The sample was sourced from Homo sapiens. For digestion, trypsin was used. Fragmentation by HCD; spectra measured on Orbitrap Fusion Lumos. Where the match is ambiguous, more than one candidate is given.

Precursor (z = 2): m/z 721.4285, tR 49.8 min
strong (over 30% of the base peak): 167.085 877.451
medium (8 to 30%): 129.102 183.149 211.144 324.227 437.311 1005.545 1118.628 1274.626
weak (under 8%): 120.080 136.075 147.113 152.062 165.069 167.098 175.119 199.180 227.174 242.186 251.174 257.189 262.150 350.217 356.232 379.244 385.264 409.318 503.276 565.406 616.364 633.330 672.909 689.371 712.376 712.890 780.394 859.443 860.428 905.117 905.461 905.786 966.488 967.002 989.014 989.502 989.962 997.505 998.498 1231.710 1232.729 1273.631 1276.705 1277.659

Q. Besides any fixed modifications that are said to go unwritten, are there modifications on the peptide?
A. No, none.

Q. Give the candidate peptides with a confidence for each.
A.
1) PLILKPFGNSISR (confident, 99%)

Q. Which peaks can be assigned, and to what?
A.
120.080	imm F
175.119	y1
183.149	a2
199.180	int(LI-28)
211.144	b2
227.174	int(LI)
242.186	int(LK)
262.150	y2
324.227	b3
409.318	a4
437.311	b4
503.276	y9^2+
565.406	b5
616.364	y11^2+
633.330	y6
780.394	y7
859.443	y8-18
860.428	y8-17
877.451	y8
1005.545	y9
1118.628	y10
1231.710	y11

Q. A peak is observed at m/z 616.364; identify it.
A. Assignment for m/z 616.364: y11^2+, i.e. the last 11 residues (ILKPFGNSISR), charge 2+.

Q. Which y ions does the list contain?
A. y1, y2, y6, y7, y8, y9, y10 and y11.

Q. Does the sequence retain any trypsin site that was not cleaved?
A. It has none.